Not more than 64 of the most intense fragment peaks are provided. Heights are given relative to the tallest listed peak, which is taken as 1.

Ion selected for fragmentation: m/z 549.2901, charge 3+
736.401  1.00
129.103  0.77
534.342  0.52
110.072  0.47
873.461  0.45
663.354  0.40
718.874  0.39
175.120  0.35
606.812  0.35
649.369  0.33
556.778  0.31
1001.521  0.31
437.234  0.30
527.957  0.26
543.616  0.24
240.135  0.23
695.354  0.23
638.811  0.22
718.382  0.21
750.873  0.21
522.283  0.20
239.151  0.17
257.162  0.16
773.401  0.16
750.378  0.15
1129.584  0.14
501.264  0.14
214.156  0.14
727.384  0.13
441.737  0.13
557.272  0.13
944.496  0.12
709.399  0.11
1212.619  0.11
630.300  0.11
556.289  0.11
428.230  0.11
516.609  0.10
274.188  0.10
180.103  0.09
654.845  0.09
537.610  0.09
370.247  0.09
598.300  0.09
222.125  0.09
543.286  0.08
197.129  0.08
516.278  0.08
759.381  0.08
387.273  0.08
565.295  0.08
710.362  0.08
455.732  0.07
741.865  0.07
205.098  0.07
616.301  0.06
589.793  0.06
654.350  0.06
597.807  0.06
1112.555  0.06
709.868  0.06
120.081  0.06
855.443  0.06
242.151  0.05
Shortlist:
1. KQIM[+15.9949]QGAHSDFIVR, probability 0.99
Modifications: oxidation on M4; Chemical formula: C71H116N22O21S; Matched intensity: 74%; Bond coverage: 13 of 13; From protein: cGMP-dependent protein kinase 1 (PRKG1, Q13976); Order not shown by the fragments: none
Peak assignments:
ion	m/z
imm(H)	110.072
imm(F)	120.081
y(1)	175.120
internal QI-28	214.156
b(2)-18	239.151
b(2)-17	240.135
internal QI	242.151
b(2)	257.162
y(2)	274.188
b(3)	370.247
y(3)	387.273
y(7)-18^2+	428.230
y(7)^2+	437.234
b(8)^2+	455.732
y(9)^2+	501.264
precursor-64^3+	527.957
y(4)	534.342
precursor-18^3+	543.286
precursor-17^3+	543.616
y(10)-18^2+	556.289
y(10)-17^2+	556.778
y(10)^2+	565.295
y(11)-64^2+	606.812
b(11)^2+	630.300
y(11)^2+	638.811
y(5)	649.369
y(12)-64^2+	663.354
y(12)^2+	695.354
b(7)-64	709.399
y(13)-64^2+	727.384
y(6)	736.401
y(13)-18^2+	750.378
y(13)-17^2+	750.873
y(13)^2+	759.381
b(7)	773.401
y(7)-18	855.443
y(7)	873.461
y(8)	944.496
y(9)	1001.521
y(10)-17	1112.555
y(10)	1129.584
y(11)-64	1212.619

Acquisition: The analysed material came from Homo sapiens. Tandem mass spectra were obtained by HCD.